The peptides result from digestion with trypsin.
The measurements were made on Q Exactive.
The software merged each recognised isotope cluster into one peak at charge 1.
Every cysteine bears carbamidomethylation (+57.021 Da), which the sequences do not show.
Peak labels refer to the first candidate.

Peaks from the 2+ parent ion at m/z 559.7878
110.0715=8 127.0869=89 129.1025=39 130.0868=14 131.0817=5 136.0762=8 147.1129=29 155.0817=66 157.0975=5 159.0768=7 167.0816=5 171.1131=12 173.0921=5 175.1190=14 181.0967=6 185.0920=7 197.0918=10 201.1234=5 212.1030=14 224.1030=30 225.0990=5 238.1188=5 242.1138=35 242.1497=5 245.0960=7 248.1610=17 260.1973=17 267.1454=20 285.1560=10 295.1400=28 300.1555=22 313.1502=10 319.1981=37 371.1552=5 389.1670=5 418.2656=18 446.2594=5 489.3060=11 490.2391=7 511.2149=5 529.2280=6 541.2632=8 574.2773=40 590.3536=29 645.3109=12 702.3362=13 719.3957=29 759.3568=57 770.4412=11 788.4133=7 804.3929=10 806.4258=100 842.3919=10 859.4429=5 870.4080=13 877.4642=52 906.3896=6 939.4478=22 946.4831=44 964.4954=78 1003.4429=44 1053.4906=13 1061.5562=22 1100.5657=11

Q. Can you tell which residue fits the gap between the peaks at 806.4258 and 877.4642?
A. Observed difference: 71.0384. Matching residue: alanine (A). Residue mass: 71.0371.

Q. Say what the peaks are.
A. {"147.1129": "y1", "248.1610": "y2", "319.1981": "y3", "418.2656": "y4", "489.3060": "y5", "590.3536": "y6", "719.3957": "y7", "806.4258": "y8", "877.4642": "y9", "964.4954": "y10", "1061.5562": "y11", "155.0817": "b2", "242.1138": "b3", "313.1502": "b4", "529.2280": "b6", "129.1025": "y1-H2O", "130.0868": "y1-NH3", "788.4133": "y8-H2O", "946.4831": "y10-H2O", "224.1030": "b3-H2O", "295.1400": "b4-H2O", "511.2149": "b6-H2O", "127.0869": "a2", "285.1560": "a4", "131.0817": "int. SA-CO", "157.0975": "int. PS-CO", "159.0768": "int. SA", "167.0816": "int. PS-H2O", "171.1131": "int. AV", "173.0921": "int. TA", "185.0920": "int. PS", "242.1497": "int. AVA", "389.1670": "int. ASET"}

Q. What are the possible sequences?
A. GPSASETAVATK (confidence 99%)

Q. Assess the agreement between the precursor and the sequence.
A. The error is -0.4 ppm, given a calculated m/z of 559.7880.

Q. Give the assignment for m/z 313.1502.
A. m/z 313.1502 is identified as b4, representing the first 4 residues (GPSA), charge 1+.

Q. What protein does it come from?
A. Kinesin, putative (Tb07.2F2.620, Q57VI2), residues 163 to 174.